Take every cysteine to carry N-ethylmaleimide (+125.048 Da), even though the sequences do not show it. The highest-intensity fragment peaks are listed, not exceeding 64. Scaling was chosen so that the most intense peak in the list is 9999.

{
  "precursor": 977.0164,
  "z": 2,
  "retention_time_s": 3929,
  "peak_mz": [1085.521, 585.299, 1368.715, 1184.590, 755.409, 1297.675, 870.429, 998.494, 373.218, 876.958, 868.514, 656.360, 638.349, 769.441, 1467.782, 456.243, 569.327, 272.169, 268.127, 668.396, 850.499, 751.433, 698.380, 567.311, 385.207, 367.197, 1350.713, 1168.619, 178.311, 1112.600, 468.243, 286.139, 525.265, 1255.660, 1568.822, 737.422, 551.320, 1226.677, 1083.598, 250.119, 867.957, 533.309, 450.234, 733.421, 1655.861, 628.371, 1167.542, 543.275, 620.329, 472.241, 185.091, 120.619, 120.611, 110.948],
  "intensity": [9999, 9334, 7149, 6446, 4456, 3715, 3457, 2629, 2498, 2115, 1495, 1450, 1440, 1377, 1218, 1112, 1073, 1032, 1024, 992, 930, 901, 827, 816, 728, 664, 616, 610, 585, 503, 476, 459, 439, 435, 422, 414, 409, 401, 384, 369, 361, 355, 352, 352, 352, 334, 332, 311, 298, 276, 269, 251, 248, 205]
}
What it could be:
1. LSPSTVALVSQN[Deamidated]GIPDTPR 0.99
Modified residues: deamidation on N12 | Molecular formula: C84H141N23O30 | Calculated mass: 1952.0215 Da | Error: -1.6 ppm | Share of listed intensity explained: 90% | Bonds covered: 14 of 18 | Order not shown by the fragments: L1-S2, V6-A7, P15-D16, P18-R19
Peak assignments: 1085.52 is y10; 585.30 is y5; 1368.72 is b14; 1184.59 is y11; 755.41 is y7; 1297.68 is y12; 870.43 is y8; 998.49 is y9; 373.22 is y3; 876.96 is y17^2+; 868.51 is b9; 656.36 is b7; 638.35 is b7-H2O; 769.44 is b8; 1467.78 is y14; 456.24 is PSTVA internal; 569.33 is PSTVAL internal; 272.17 is y2; 268.13 is PST-H2O internal; 850.50 is b9-H2O; 751.43 is b8-H2O; 698.38 is y6; 567.31 is b6-H2O; 385.21 is b4; 367.20 is b4-H2O; 1350.71 is b14-H2O; 468.24 is b5-H2O; 286.14 is PST internal; 1255.66 is b13; 1568.82 is y15; 1083.60 is b11; 867.96 is y17-H2O^2+; 1655.86 is y16; 1167.54 is y11-NH3; 185.09 is SP internal

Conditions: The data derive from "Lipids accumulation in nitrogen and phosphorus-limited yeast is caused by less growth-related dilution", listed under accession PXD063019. The study covers Yarrowia lipolytica and Rhodotorula toruloides. Sample conditions: strain: IFO0880; material: cells; method: label-free data-dependent acquisition, Orbitrap Fusion Lumos. Cleaved with trypsin. For these spectra the fragmentation method was HCD.